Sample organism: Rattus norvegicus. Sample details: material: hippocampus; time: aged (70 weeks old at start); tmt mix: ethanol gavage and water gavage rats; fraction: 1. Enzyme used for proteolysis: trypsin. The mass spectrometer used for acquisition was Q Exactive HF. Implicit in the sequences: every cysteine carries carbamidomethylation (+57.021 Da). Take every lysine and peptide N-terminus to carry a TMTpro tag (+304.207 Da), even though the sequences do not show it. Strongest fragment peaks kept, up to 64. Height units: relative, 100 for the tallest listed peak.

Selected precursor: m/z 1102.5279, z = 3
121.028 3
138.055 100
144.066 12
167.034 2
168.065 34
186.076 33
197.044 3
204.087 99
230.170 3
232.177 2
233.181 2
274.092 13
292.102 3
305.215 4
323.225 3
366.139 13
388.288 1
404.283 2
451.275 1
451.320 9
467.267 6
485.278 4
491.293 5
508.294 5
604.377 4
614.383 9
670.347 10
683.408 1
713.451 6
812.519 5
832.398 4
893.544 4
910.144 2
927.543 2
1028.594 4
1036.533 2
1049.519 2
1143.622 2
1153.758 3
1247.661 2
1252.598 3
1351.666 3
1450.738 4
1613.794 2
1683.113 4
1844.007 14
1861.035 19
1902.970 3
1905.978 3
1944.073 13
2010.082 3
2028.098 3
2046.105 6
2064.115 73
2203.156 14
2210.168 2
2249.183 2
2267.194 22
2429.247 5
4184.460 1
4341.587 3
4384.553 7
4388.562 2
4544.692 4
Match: WINDTDVVYK carrying about 1445 Da of N-glycan of unsettled composition
Estimated confidence: 0.90
Runners-up: nothing close
Fragment matches:
HexNAc fragment	138.055
HexNAc fragment	144.066
HexNAc-2H2O	168.065
HexNAc-H2O	186.076
HexNAc	204.087
whole tag	305.215
HexHexNAc	366.139
y1	451.320
b1	491.293
b2	604.377
y2	614.383
y3	713.451
y4	812.519
y5	927.543
y6	1028.594
b6	1049.519
y7	1143.622
b8	1247.661
Y0	1861.035
Y1	2064.115
Y1+Fuc	2210.168
Y2	2267.194
Y3	2429.247